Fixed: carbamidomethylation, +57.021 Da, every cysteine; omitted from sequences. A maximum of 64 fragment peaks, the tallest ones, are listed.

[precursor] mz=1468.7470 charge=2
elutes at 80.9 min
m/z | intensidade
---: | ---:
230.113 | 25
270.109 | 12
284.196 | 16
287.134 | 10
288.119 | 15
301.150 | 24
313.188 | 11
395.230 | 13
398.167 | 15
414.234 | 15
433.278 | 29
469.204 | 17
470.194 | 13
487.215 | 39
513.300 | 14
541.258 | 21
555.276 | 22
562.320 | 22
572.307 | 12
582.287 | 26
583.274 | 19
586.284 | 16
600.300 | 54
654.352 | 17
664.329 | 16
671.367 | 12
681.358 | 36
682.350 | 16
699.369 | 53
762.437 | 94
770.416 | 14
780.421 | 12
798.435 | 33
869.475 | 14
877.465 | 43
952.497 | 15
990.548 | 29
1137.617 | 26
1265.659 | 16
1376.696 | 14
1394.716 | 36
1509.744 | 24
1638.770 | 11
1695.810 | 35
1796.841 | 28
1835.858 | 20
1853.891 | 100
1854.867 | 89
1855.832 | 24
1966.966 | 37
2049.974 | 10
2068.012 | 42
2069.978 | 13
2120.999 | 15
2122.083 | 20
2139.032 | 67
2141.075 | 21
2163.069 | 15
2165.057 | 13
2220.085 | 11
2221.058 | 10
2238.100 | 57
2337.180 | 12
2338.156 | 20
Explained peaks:
433.278	y4
562.320	y5
762.437	y7
877.465	y8
990.548	y9
1137.617	y10
1394.716	y12
1509.744	y13
1695.810	y15
1853.891	y17
1966.966	y18
2068.012	y19
2139.032	y20
2238.100	y21
2337.180	y22
288.119	b3
487.215	b5
600.300	b6
699.369	b7
798.435	b8
869.475	b9
1376.696	y12-H2O
1835.858	y17-H2O
270.109	b3-H2O
398.167	b4-H2O
469.204	b5-H2O
470.194	b5-NH3
582.287	b6-H2O
583.274	b6-NH3
681.358	b7-H2O
780.421	b8-H2O
572.307	a6
230.113	TQ internal
284.196	ALV internal
301.150	TQA internal
313.188	QAL internal
414.234	TQAL internal
Putative peptide: GETQALVVATLGTGEDEQFIDSLEGTKK
Assignment confidence: 99%
Elemental formula: C126H206N32O48; Mass error: +4.5 ppm; Intensity explained: 70%; Bond coverage: 17 of 27; Precursor neutral mass: 2935.479 Da; Residues the ladder does not order: G1-T3, Q4-A5, G12-T13, G14-E15, E17-Q18, S22-L23, G25-K28

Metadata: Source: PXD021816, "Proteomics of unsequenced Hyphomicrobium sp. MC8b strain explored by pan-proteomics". Organism(s): Hyphomicrobium sp. MC8b. Sample details: strain: MC8b; material: cells; medium: mineral minimal medium; time: exponential phase; genome: PRJEB40967. Proteolytic enzyme: trypsin. For these measurements the instrument was Q Exactive HF.